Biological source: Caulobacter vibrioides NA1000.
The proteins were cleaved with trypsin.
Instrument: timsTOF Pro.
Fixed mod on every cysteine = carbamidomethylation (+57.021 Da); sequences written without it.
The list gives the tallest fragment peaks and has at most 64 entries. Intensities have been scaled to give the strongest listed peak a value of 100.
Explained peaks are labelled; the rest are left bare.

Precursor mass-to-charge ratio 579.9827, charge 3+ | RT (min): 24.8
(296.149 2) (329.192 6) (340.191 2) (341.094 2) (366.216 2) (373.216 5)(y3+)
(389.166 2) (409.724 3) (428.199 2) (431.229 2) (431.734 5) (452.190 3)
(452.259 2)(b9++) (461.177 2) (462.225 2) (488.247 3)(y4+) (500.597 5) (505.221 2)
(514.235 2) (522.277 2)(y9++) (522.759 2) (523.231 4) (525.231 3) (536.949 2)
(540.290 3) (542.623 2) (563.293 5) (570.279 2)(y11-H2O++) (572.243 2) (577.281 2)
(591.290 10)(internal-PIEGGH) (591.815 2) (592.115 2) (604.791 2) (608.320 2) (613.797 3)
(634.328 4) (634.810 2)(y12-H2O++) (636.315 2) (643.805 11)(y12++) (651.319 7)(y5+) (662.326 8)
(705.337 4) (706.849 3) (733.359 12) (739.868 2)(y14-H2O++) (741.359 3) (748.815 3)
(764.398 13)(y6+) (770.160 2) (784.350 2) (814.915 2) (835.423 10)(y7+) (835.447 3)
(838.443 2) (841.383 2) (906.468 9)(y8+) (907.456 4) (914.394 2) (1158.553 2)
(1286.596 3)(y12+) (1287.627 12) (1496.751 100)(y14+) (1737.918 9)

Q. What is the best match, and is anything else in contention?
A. IKPIEGGHAAIYDTPR
How sure: very strong
Next best: none

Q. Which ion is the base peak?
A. m/z 1496.751 is y14+: the last 14 residues (PIEGGHAAIYDTPR), charge 1+.

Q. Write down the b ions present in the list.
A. b9.

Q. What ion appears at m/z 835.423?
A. m/z 835.423: y7+, the last 7 residues (AIYDTPR), charge 1+.

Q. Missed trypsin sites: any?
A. It has none.